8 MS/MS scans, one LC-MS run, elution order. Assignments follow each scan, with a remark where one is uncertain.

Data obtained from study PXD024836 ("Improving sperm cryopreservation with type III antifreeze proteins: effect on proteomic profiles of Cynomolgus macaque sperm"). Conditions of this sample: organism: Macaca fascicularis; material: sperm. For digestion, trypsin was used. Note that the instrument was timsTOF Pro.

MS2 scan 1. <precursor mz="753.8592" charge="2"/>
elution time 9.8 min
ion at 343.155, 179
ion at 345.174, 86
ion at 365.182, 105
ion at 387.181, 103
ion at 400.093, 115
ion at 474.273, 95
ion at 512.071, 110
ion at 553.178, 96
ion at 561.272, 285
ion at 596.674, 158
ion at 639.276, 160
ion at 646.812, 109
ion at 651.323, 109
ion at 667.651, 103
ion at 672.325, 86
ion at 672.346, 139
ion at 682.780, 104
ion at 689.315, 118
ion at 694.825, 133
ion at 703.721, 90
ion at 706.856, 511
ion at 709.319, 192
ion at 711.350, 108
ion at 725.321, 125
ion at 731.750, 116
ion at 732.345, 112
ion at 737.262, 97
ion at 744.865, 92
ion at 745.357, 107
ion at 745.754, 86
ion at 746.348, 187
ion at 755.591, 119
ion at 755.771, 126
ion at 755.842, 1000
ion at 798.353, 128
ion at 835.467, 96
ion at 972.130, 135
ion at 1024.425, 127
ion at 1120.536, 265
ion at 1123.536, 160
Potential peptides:
* TPSTPLNSASTSESK (confidence 60%)
* another sequence or form (confidence 40%)
Fragment annotation: 345.174 is y3-H2O+; 387.181 is b4+; 694.825 is y14-NH3++; 744.865 is precursor-H2O++; 745.357 is precursor-NH3++; 1120.536 is y11+

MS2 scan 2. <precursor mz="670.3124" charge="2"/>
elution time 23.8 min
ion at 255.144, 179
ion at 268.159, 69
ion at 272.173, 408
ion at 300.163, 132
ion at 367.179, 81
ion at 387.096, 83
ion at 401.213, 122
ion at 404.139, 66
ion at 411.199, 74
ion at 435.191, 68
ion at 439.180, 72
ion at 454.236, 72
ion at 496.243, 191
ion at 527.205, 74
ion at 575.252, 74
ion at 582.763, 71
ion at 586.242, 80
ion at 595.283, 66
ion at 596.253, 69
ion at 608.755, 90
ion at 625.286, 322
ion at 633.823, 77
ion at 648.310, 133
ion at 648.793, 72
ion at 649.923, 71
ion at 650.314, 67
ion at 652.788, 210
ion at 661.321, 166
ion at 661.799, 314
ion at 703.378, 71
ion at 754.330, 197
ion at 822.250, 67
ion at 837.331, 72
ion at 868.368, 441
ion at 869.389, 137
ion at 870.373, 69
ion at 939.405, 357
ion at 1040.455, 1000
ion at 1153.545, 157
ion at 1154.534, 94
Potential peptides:
* WLTANEEYTGR (confidence 99%)
Molecular formula: C59H86N16O20 | Bond coverage: 7 of 10 | Residues whose order the peaks leave open: Y8-R11
Fragment annotation: 272.173 is a2+; 300.163 is b2+; 401.213 is b3+; 454.236 is b4-H2O+; 496.243 is y4+; 625.286 is y5+; 661.799 is precursor-NH3++; 754.330 is y6+; 868.368 is y7+; 939.405 is y8+; 1040.455 is y9+; 1153.545 is y10+

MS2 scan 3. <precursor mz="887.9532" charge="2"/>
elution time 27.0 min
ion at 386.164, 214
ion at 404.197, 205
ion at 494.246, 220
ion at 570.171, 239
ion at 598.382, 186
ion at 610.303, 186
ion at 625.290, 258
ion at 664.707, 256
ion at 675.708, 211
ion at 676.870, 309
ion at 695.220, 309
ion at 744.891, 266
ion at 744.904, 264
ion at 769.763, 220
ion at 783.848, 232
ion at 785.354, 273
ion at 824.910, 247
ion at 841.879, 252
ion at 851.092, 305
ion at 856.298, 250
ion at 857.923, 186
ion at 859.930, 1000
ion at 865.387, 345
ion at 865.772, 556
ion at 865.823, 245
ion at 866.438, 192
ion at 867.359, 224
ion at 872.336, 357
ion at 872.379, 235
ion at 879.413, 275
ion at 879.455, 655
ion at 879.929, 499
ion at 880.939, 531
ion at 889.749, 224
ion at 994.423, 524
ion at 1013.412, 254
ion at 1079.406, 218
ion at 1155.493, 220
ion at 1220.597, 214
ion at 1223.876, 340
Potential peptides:
* KPISELLMHTGETYR (confidence 60%)
* ARLGRQVDSMWAEQK (confidence 10%)
* another sequence or form (confidence 30%)
Fragment annotation (top candidate): 625.290 is y5+; 879.455 is precursor-NH3++; 994.423 is y8+; 1220.597 is y10+

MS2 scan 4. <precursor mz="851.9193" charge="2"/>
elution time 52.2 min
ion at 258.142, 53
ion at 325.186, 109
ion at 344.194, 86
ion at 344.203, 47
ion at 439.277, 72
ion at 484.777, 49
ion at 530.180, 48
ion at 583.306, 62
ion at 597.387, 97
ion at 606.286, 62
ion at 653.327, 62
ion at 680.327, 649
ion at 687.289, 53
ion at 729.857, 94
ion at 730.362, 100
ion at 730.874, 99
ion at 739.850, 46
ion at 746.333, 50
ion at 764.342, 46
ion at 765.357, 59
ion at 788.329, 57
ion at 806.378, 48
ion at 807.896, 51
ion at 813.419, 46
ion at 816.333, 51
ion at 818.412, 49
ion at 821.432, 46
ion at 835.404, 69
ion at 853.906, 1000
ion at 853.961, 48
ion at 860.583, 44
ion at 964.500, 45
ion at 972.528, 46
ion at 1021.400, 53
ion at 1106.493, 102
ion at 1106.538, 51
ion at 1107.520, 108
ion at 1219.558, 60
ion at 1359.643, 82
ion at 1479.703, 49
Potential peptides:
* LMVPEDISELETAQK (confidence 60%)
* another sequence or form (confidence 40%)
Fragment annotation: 258.142 is y2-NH3+; 344.194 is b3+; 680.327 is y12++; 729.857 is y13++; 730.362 is y13++ iso1; 818.412 is y7+; 1359.643 is y12+

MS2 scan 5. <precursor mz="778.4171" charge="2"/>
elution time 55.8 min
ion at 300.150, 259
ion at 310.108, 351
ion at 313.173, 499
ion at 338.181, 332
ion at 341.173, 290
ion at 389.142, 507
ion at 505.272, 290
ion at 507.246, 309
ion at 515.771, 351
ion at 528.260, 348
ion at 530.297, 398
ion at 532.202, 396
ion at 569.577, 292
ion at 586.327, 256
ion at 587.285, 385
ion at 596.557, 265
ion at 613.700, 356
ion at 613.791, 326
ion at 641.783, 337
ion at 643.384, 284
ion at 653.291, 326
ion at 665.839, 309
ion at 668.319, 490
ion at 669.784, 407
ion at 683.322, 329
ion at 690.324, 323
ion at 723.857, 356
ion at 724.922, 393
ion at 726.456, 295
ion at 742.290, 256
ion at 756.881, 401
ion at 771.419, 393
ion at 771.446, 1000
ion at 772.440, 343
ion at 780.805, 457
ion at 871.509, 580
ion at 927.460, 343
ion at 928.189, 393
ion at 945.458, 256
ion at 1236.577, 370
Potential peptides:
* EPTVTSAVGALLQNR (confidence 90%)
Molecular formula: C66H114N20O23 | Bond coverage: 4 of 14 | Residues whose order the peaks leave open: E1-T5, S6-V8, G9-A10, L12-R15
Fragment annotation: 300.150 is a3+; 528.260 is b5+; 530.297 is y4+; 643.384 is y5+; 668.319 is b7-H2O+; 771.446 is y7+

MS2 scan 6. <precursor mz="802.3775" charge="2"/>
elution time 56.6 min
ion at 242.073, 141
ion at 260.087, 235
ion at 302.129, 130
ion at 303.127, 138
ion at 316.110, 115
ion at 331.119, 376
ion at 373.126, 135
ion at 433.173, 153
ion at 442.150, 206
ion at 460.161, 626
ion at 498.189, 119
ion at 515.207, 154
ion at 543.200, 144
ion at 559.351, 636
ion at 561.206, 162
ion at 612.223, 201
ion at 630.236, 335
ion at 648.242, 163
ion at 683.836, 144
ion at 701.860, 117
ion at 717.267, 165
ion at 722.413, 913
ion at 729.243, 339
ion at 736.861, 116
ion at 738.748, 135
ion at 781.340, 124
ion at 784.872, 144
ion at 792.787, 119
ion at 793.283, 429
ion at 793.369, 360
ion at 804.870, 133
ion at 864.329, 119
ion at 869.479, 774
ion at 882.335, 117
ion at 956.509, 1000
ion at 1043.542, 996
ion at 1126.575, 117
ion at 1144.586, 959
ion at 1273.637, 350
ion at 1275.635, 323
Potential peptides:
* DSGAETSSFYSALLR (confidence 99%)
Molecular formula: C69H106N18O26 | Bond coverage: 8 of 14 | Residues whose order the peaks leave open: D1-G3, S11-R15
Fragment annotation: 242.073 is b3-H2O+; 260.087 is b3+; 302.129 is internal AET; 303.127 is a4+; 331.119 is b4+; 442.150 is b5-H2O+; 460.161 is b5+; 543.200 is b6-H2O+; 559.351 is y5+; 561.206 is b6+; 630.236 is b7-H2O+; 648.242 is b7+; 717.267 is b8-H2O+; 722.413 is y6+; 793.369 is precursor-H2O++; 864.329 is b9-H2O+; 869.479 is y7+; 882.335 is b9+; 956.509 is y8+; 1043.542 is y9+; 1126.575 is y10-H2O+; 1144.586 is y10+; 1273.637 is y11+

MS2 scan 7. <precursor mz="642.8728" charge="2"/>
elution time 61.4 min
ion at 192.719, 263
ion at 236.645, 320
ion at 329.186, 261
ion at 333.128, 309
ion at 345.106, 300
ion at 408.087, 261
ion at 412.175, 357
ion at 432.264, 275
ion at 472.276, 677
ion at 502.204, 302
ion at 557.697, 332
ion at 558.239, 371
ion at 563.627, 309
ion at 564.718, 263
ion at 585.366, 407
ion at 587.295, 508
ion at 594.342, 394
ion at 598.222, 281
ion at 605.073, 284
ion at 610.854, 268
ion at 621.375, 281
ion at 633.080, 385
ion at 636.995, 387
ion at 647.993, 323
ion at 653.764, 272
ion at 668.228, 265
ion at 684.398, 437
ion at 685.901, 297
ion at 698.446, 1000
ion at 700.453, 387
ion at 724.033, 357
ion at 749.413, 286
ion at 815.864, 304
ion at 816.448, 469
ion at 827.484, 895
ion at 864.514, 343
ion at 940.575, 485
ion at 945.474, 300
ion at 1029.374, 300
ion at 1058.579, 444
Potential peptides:
* SSGILEILTPVR (confidence 90%)
Molecular formula: C57H101N15O18 | Bond coverage: 5 of 11 | Residues whose order the peaks leave open: S1-I4, T9-R12
Fragment annotation: 472.276 is y4+; 585.366 is y5+; 587.295 is b6+; 698.446 is y6+; 827.484 is y7+; 940.575 is y8+

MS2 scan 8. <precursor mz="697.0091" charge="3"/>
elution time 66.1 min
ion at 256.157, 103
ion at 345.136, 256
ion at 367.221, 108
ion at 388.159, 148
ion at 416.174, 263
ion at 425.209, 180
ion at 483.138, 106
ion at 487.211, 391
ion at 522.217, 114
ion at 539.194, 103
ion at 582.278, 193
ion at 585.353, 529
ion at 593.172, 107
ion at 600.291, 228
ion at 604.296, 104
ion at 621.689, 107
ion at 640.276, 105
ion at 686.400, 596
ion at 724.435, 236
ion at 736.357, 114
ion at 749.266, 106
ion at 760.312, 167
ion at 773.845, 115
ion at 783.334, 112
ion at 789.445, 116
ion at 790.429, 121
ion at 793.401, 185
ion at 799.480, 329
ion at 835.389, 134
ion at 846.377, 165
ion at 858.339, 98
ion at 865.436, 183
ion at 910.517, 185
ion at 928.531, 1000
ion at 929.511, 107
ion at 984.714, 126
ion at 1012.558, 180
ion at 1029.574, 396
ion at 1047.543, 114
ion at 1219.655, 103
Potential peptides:
* SEQAALC[+57.0215]NWTELTPEVLK (confidence 99%)
Molecular formula: C91H145N23O31S | Bond coverage: 10 of 17 | Residues whose order the peaks leave open: S1-Q3, N8-W9, P14-K18
Fragment annotation: 345.136 is b3+; 388.159 is internal LC[+57.0215]N; 416.174 is b4+; 487.211 is b5+; 582.278 is b6-H2O+; 585.353 is y5+; 600.291 is b6+; 686.400 is y6+; 736.357 is y12-H2O++; 760.312 is b7+; 793.401 is y13-NH3++; 799.480 is y7+; 910.517 is y8-H2O+; 928.531 is y8+; 1012.558 is y9-NH3+; 1029.574 is y9+